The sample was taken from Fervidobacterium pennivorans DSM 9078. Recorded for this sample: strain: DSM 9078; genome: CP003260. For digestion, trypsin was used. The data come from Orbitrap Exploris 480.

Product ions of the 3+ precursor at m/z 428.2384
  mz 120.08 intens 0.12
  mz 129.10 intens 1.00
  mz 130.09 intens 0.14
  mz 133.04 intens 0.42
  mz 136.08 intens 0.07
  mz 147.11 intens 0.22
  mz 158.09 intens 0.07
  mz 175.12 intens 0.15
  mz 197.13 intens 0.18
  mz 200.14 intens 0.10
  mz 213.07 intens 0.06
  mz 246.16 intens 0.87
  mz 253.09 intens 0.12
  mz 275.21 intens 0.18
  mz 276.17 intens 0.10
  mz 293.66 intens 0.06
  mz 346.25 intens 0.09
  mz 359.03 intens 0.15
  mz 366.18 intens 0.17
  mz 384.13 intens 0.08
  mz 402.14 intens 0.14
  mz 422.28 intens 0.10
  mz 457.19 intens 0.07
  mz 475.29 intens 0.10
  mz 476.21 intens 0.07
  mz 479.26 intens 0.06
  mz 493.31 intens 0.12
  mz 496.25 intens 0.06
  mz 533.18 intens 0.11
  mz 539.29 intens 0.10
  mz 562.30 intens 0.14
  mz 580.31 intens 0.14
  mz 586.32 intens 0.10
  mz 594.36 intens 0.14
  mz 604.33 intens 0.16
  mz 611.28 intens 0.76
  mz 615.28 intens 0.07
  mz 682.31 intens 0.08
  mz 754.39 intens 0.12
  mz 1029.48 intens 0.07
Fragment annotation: 129.10 (y1-H2O) | 147.11 (y1) | 275.21 (y2) | 366.18 (b3) | 604.33 (y5) | 580.31 (b5) | 130.09 (y1-NH3) | 562.30 (b5-H2O) | 475.29 (y4) | 586.32 (y5-H2O) | 346.25 (y3) | 293.66 (y5-H2O 2+) | 479.26 (b4)
Peptide: LDHLTVEEAKK
Confidence: 0.50
Other possibilities: IDHLTVEEAKK, probability 0.50
The sequence fits with Ile and with Leu.
Observed mass: 1281.693 Da